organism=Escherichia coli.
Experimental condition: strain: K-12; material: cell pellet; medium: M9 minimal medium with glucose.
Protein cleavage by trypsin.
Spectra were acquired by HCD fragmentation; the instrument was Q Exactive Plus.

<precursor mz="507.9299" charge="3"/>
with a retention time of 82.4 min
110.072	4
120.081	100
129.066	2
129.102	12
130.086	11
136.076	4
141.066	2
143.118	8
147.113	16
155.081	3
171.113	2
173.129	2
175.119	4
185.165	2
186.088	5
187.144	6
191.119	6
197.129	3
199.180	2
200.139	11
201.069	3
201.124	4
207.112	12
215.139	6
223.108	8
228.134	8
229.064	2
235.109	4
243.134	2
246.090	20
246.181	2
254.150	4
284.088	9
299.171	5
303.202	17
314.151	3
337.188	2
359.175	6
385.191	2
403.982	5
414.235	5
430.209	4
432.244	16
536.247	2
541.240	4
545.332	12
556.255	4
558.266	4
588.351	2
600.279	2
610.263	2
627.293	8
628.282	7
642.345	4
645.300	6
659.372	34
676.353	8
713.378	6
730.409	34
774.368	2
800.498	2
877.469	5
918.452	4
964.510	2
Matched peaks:
m/z 147.11: y1
m/z 246.18: y2
m/z 303.20: y3
m/z 432.24: y4
m/z 545.33: y5
m/z 659.37: y6
m/z 730.41: y7
m/z 877.47: y8
m/z 964.51: y9
m/z 246.09: b2
m/z 359.18: b3
m/z 430.21: b4
m/z 558.27: b6
m/z 645.30: b7
m/z 129.10: y1-H2O
m/z 130.09: y1-NH3
m/z 414.24: y4-H2O
m/z 642.35: y6-NH3
m/z 713.38: y7-NH3
m/z 229.06: b2-NH3
m/z 541.24: b6-NH3
m/z 627.29: b7-H2O
m/z 129.07: int AG
m/z 186.09: int AN
m/z 200.14: int NI-CO
m/z 207.11: int SF-CO
m/z 215.14: int IE-CO
m/z 228.13: int NI
m/z 235.11: int SF
m/z 243.13: int IE
m/z 299.17: int NIA
m/z 120.08: imm F
Top candidate: MNIAGASFANIEGVK
Reliability: high, 99%
PTMs: none
Monoisotopic mass: 1520.7657 Da
Bonds covered: 12 of 14
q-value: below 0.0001
Species: Escherichia coli
Measured neutral mass: 1520.768 Da